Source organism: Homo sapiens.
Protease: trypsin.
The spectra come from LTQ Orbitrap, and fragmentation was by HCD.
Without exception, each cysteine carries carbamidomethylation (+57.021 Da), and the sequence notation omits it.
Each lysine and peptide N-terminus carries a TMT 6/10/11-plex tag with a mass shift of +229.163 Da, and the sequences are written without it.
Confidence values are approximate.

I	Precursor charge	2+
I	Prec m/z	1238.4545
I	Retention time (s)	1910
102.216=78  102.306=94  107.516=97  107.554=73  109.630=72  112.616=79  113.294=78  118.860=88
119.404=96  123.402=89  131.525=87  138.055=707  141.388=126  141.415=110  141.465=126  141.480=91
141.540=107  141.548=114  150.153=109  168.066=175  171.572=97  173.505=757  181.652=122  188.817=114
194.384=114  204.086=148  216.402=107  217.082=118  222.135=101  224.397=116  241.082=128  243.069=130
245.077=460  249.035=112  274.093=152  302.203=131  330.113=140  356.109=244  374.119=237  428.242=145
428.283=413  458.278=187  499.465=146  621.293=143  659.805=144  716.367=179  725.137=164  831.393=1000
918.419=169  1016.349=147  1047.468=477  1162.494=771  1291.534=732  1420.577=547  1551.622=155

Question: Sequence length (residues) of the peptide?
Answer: The peptide is 19 residues long.

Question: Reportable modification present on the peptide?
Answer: No, nothing to report.

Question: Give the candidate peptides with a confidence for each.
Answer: EVEEDSEDEEMSEDEEDDS 0.99

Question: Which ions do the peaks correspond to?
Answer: 458.278 [b2], 716.367 [b4], 831.393 [b5], 918.419 [b6], 1047.468 [b7], 1162.494 [b8], 1291.534 [b9], 1420.577 [b10], 1551.622 [b11], 356.109 [int. EED-18], 374.119 [int. EED]